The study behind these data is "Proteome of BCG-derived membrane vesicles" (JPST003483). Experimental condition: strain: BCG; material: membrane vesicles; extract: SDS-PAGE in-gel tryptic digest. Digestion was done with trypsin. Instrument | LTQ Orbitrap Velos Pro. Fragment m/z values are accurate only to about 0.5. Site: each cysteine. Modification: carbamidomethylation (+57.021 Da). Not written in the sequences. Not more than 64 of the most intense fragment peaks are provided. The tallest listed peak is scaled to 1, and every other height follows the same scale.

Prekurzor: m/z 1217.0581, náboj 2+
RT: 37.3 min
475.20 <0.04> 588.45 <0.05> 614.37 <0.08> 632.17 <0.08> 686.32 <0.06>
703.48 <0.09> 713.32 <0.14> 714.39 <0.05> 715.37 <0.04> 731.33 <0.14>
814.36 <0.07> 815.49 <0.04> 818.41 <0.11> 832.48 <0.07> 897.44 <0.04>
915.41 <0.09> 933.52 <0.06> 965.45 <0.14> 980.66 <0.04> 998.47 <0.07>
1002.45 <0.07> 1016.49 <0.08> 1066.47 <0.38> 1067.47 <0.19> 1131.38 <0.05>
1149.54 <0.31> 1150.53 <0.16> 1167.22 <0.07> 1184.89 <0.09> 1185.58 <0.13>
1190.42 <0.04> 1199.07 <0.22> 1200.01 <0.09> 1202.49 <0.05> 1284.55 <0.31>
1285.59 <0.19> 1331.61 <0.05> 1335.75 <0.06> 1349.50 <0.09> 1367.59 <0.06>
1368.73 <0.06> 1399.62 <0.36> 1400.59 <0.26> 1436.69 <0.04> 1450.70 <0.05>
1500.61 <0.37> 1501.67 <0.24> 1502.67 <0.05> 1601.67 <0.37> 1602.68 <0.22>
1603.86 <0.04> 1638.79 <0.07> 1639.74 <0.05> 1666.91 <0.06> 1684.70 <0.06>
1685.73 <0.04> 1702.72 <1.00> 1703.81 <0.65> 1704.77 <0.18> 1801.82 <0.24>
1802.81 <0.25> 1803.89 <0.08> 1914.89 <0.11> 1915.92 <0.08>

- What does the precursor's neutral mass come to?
  The calculation (m/z − 1.00728) × 2 returns 2432.102 Da.

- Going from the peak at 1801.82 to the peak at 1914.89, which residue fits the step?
  The separation is 113.07, consistent with leucine or isoleucine (L/I) at residue mass 113.08.

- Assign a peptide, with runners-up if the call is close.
  GDGSAMLVTTTDAFTM(+15.99)DDLLSGAK
Estimated probability: 0.99

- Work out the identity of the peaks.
  y5 = 475.20, y6 = 588.45, b7-H2O = 614.37, b7 = 632.17, y7-NH3 = 686.32, y7 = 703.48, b8-H2O = 713.32, b8-H2O isotope = 714.39, b8 = 731.33, b9-H2O = 814.36, b9-H2O isotope = 815.49, y8 = 818.41, b9 = 832.48, b10-H2O = 915.41, b10 = 933.52, y9 = 965.45, b11-H2O = 1016.49, y10 = 1066.47, y10 isotope = 1067.47, b12-H2O = 1131.38, b12 = 1149.54, b12 isotope = 1150.53, b13-H2O = 1202.49, y12 = 1284.55, y12 isotope = 1285.59, b14-H2O = 1349.50, b14 = 1367.59, b14 isotope = 1368.73, y13 = 1399.62, y13 isotope = 1400.59, b15-H2O = 1450.70, y14 = 1500.61, y14 isotope = 1501.67, y15 = 1601.67, y15 isotope = 1602.68, y16-H2O = 1684.70, y16 = 1702.72, y16 isotope = 1703.81, y17 = 1801.82, y17 isotope = 1802.81, y18 = 1914.89, y18 isotope = 1915.92

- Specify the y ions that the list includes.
  y5, y6, y7, y8, y9, y10, y12, y13, y14, y15, y16, y17 and y18.

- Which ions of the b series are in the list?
  b7, b8, b9, b10, b12 and b14.